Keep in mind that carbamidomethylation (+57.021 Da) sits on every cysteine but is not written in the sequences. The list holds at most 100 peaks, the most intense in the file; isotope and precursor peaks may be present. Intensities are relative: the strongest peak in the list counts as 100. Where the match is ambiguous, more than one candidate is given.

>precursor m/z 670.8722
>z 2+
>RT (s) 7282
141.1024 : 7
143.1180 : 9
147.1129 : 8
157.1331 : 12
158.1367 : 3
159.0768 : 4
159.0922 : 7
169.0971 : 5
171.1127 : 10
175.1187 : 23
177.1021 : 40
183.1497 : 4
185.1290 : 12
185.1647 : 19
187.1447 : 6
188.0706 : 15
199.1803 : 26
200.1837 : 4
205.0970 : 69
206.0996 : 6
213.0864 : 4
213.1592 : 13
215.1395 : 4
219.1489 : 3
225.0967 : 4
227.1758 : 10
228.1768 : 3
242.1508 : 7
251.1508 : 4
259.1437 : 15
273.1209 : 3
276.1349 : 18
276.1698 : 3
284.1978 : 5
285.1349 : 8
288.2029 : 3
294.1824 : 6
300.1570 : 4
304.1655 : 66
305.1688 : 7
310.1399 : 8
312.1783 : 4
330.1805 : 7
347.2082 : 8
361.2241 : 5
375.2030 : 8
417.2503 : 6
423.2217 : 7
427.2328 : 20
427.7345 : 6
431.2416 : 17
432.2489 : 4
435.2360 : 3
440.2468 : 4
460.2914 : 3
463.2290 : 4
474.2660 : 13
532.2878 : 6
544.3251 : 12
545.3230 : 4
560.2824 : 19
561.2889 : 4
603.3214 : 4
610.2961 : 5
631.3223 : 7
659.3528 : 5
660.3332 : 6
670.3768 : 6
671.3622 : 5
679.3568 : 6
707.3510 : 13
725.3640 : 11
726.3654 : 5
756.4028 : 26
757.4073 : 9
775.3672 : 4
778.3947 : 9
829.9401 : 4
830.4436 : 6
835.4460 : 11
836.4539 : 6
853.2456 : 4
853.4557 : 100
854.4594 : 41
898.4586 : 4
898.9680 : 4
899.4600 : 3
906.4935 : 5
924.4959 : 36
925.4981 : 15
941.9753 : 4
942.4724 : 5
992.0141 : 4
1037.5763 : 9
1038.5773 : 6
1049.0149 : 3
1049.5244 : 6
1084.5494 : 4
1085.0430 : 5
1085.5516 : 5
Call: GFVIAPPDLHFK (confidence 0.99)
Calculated monoisotopic mass: 1339.7289 Da; Intensity explained: 65%; Bond coverage: 10 of 11; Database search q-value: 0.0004; Taxon: Cupriavidus metallidurans; Neutral mass: 1339.730 Da; Peptide ends: one end was not made by the enzyme
Peak assignments: y1 = 147.1129; y2 = 294.1824; y3 = 431.2416; y4 = 544.3251; y5 = 659.3528; y6 = 756.4028; y7 = 853.4557; y7++ = 427.2328; y8 = 924.4959; y9 = 1037.5763; b2 = 205.0970; b3 = 304.1655; b4 = 417.2503; y7-H2O = 835.4460; y8-H2O = 906.4935; a2 = 177.1021; a3 = 276.1698; internal-AP-CO = 141.1024; internal-IA-CO = 157.1331; internal-AP = 169.0971; internal-IA = 185.1290; internal-VI-CO = 185.1647; internal-PD = 213.0864; internal-VI = 213.1592; internal-LH = 251.1508; internal-VIA = 284.1978; internal-HF = 285.1349; internal-PPD = 310.1399; internal-PPDL = 423.2217; internal-PDLH = 463.2290; internal-PPDLH = 560.2824; internal-PDLHF = 610.2961; internal-PPDLHF = 707.3510; internal-IA-CO isotope = 158.1367; b2 isotope = 206.0996; b3 isotope = 305.1688; y7++ isotope = 427.7345; y3 isotope = 432.2489; internal-PPDLH isotope = 561.2889; y6 isotope = 757.4073; y7-H2O isotope = 836.4539; y7 isotope = 854.4594; y8 isotope = 925.4981; y9 isotope = 1038.5773

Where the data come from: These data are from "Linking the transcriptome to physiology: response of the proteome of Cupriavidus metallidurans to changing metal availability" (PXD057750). The origin of the sample is Cupriavidus metallidurans CH34. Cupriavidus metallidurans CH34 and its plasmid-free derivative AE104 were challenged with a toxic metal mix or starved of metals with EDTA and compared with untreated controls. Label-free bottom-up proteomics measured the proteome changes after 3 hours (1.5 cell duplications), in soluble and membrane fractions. The protein sample was treated with trypsin for digestion. These are HCD spectra acquired on Orbitrap Exploris 480.